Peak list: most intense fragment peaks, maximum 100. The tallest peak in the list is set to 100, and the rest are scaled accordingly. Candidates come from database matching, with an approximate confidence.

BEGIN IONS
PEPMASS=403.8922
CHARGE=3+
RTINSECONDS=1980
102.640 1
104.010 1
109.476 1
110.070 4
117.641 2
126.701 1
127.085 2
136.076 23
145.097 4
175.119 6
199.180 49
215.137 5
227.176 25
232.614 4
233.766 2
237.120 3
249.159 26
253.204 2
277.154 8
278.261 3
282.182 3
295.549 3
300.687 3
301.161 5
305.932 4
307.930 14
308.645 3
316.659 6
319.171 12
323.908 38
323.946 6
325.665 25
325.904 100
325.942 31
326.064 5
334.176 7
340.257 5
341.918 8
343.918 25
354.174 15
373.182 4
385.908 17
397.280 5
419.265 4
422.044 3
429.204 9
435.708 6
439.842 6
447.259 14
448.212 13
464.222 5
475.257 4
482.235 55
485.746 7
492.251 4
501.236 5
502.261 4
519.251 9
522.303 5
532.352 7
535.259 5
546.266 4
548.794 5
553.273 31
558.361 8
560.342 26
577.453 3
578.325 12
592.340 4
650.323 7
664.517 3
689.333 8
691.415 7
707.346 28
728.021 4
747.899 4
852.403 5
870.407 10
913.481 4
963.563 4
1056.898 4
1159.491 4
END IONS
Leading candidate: IIIYGPAYSGR (prob. 0.99)
Modified residues: none
Calculated mass: 1208.6554 Da
Share of listed intensity explained: 50%
Precursor neutral mass: 1208.655 Da
Order not shown by the fragments: S9-G10
Interpreted peaks: 136.08 Y immonium | 175.12 y1 | 199.18 a2 | 227.18 b2 | 232.61 y4-18^2 | 249.16 internal IY-28 | 277.15 internal IY | 301.16 y3-18 | 316.66 y6-18^2 | 319.17 y3 | 325.67 y6^2 | 334.18 internal IYG | 340.26 b3 | 354.17 y7^2 | 435.71 y8^2 | 447.26 internal IIYG | 464.22 y4-18 | 482.24 y4 | 492.25 y9^2 | 532.35 a5 | 535.26 y5-18 | 548.79 y10^2 | 553.27 y5 | 560.34 b5 | 650.32 y6 | 689.33 y7-18 | 707.35 y7 | 852.40 y8-18 | 870.41 y8

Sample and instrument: The sample: run type: standard. How were the ions fragmented? By HCD. Origin: chemical peptide synthesis.